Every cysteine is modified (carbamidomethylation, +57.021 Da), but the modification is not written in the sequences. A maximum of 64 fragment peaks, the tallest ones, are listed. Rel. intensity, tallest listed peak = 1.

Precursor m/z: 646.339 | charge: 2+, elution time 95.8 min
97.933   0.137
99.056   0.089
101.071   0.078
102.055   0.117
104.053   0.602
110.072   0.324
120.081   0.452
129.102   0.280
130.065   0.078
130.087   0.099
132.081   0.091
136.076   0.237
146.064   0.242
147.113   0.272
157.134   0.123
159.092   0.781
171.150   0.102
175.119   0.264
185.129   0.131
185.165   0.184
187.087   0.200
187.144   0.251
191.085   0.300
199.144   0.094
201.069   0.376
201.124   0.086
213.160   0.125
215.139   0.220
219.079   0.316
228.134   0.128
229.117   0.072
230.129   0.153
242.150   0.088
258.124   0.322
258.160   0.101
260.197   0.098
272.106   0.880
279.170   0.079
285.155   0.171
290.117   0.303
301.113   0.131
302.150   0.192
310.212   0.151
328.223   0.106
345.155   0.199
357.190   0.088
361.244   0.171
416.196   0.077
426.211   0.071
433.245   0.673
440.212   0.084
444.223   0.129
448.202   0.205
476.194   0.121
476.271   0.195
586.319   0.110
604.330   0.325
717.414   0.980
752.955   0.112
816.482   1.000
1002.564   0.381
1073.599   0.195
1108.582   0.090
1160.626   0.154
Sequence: MSAWVIQDTLK, 99%
Mods: none; Molecular formula: C58H94N14O17S; Intensity explained: 67%; Bonds covered: 10 of 10; Source protein: Reticulocalbin-3 (NEMVEDRAFT_v1g79348, A7RFA2); Order not fixed by the main ion series: none
Labelled peaks:
* 101.07 = imm(Q)
* 104.05 = imm(M)
* 129.10 = y(1)-H2O
* 130.09 = y(1)-NH3
* 147.11 = y(1)
* 159.09 = imm(W)
* 185.17 = internal VI-CO
* 187.14 = internal TL-CO
* 191.09 = a(2)
* 201.07 = b(2)-H2O
* 213.16 = internal VI
* 215.14 = internal TL
* 219.08 = b(2)
* 230.13 = internal AW-CO
* 242.15 = internal IQ
* 258.12 = internal AW
* 260.20 = y(2)
* 272.11 = b(3)-H2O
* 290.12 = b(3)
* 345.16 = internal SAW
* 357.19 = internal AWV
* 361.24 = y(3)
* 444.22 = internal SAWV
* 448.20 = a(4)
* 476.19 = b(4)
* 476.27 = y(4)
* 586.32 = y(5)-H2O
* 604.33 = y(5)
* 717.41 = y(6)
* 816.48 = y(7)
* 1002.56 = y(8)
* 1073.60 = y(9)
* 1160.63 = y(10)

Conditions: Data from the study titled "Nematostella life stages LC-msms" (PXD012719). Material from Nematostella vectensis was analysed. The peptides come from proteins digested with trypsin. MS instrument: Q Exactive | fragmentation: HCD.